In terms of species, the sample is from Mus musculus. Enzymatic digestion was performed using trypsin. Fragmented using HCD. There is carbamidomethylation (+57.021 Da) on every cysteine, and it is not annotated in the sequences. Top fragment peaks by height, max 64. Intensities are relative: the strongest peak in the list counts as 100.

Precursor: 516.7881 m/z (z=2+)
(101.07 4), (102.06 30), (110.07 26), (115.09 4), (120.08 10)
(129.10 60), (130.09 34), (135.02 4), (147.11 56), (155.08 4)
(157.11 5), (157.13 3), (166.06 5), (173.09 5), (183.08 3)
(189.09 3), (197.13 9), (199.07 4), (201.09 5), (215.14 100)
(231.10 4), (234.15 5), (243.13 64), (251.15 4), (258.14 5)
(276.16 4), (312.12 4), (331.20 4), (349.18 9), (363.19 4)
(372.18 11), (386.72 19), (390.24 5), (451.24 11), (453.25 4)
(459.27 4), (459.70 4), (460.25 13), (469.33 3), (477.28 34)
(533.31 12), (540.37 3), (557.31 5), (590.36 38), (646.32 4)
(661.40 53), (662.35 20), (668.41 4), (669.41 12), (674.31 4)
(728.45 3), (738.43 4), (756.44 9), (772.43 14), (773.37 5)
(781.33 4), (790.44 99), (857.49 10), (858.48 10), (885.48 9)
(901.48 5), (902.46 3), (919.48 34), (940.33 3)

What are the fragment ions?
102.06: imm E
129.10: y1-H2O
130.09: y1-NH3
147.11: y1
173.09: int. EA-CO
183.08: int. EA-H2O
201.09: int. EA
215.14: a2
234.15: y2
243.13: b2
331.20: y6++
372.18: b3
386.72: y7-H2O++
390.24: y3
451.24: y8-H2O++
459.27: y4-H2O
460.25: y8++
477.28: y4
590.36: y5
661.40: y6
772.43: y7-H2O
790.44: y7
901.48: y8-H2O
902.46: y8-NH3
919.48: y8

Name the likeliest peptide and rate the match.
LEEALSRSK
Estimated probability: 0.99

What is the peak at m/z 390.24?
What appears at m/z 390.24 is y3, namely the last 3 residues (RSK), charge 1+.

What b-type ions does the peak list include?
b2 and b3.

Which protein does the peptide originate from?
Leucine zipper protein 1 (Luzp1, Q8R4U7), residues 123 to 131.

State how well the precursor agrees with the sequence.
Calculated m/z 516.7878 implies an error of +0.5 ppm.